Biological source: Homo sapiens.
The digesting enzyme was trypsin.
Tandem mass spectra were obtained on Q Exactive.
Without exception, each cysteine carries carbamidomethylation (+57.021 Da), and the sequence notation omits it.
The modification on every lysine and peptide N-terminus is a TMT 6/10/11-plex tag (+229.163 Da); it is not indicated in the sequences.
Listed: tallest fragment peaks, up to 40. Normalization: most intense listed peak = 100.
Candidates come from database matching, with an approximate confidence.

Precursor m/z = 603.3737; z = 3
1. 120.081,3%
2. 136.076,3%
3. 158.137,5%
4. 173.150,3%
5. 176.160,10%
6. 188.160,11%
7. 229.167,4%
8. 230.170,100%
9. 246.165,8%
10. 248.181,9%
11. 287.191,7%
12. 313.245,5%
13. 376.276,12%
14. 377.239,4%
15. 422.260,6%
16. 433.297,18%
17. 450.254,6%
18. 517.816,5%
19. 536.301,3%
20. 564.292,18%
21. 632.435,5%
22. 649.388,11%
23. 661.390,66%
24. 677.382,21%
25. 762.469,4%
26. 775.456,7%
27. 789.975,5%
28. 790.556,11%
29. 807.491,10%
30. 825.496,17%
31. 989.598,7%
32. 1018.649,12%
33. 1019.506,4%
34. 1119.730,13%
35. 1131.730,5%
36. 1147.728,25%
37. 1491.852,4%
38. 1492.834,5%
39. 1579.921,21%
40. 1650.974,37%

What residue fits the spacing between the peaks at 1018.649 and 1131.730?
For a gap of 113.081, the match is leucine or isoleucine (L/I), with residue mass 113.084.

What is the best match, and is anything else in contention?
GYNLLKPMGK [almost certain, 99%]

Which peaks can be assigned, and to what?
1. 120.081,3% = unknown
2. 136.076,3% = imm. Y
3. 158.137,5% = unknown
4. 173.150,3% = unknown
5. 176.160,10% = unknown
6. 188.160,11% = unknown
7. 229.167,4% = unknown
8. 230.170,100% = intact tag
9. 246.165,8% = unknown
10. 248.181,9% = unknown
11. 287.191,7% = b1
12. 313.245,5% = unknown
13. 376.276,12% = y1
14. 377.239,4% = unknown
15. 422.260,6% = a2
16. 433.297,18% = y2
17. 450.254,6% = b2
18. 517.816,5% = unknown
19. 536.301,3% = a3
20. 564.292,18% = b3
21. 632.435,5% = unknown
22. 649.388,11% = a4
23. 661.390,66% = y4
24. 677.382,21% = b4
25. 762.469,4% = unknown
26. 775.456,7% = unknown
27. 789.975,5% = unknown
28. 790.556,11% = unknown
29. 807.491,10% = unknown
30. 825.496,17% = unknown
31. 989.598,7% = unknown
32. 1018.649,12% = y5
33. 1019.506,4% = unknown
34. 1119.730,13% = a6
35. 1131.730,5% = y6
36. 1147.728,25% = b6
37. 1491.852,4% = unknown
38. 1492.834,5% = unknown
39. 1579.921,21% = unknown
40. 1650.974,37% = unknown

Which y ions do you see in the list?
y1, y2, y4, y5 and y6.